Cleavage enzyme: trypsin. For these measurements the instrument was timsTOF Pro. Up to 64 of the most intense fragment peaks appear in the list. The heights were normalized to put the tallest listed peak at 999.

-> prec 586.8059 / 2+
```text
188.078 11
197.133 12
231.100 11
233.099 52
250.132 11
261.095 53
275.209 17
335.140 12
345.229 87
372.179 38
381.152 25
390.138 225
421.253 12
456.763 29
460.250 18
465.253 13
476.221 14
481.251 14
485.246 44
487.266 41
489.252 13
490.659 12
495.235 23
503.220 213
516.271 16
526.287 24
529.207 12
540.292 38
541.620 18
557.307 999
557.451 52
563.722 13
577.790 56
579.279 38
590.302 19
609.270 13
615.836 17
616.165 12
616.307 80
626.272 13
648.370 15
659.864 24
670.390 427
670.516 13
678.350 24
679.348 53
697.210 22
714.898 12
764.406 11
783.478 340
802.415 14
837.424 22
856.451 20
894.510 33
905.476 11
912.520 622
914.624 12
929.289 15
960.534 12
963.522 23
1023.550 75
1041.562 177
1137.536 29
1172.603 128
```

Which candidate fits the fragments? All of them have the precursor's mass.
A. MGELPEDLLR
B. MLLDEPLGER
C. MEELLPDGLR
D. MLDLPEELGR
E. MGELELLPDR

Answer: C, MEELLPDGLR. The number of matched b and y ions is 1 for A, 1 for B, 12 for C, 2 for D and 1 for E.

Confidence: high
Annotation:
  233.099 a2
  261.095 b2
  345.229 y3
  372.179 internal EEL
  390.138 b3
  456.763 y8(2+)
  460.250 y4
  503.220 b4
  557.307 y5
  616.307 b5
  670.390 y6
  783.478 y7
  894.510 y8-18
  912.520 y8
  1023.550 y9-18
  1041.562 y9
  1172.603 parent